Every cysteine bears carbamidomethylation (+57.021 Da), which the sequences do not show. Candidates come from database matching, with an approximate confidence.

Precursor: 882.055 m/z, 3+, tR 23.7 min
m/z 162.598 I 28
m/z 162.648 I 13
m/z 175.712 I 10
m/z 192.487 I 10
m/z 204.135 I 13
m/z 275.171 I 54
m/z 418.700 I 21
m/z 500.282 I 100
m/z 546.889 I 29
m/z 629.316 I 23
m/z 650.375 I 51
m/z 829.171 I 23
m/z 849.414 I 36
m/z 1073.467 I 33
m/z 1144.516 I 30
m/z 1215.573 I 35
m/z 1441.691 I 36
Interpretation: KAADSGGVEEEAAGEQEQNDEPQAGK [90%]
Mods: none; Elemental formula: C105H166N32O48; Theoretical neutral mass: 2643.1532 Da; Intensity explained: 53%; Backbone bonds with an ion: 7 of 25; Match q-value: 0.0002; Neutral mass: 2643.143 Da; Stretches of unproven order: K1-E11, G14-D20, P22-Q23, G25-K26
Ions assigned:
ion	m/z
y2	204.135
y3	275.171
y5	500.282
y6	629.316
b11	1073.467
b12	1144.516
b13	1215.573

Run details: Sample origin: Carassius carassius. Protein cleavage by trypsin. What were the spectra measured on? Q Exactive.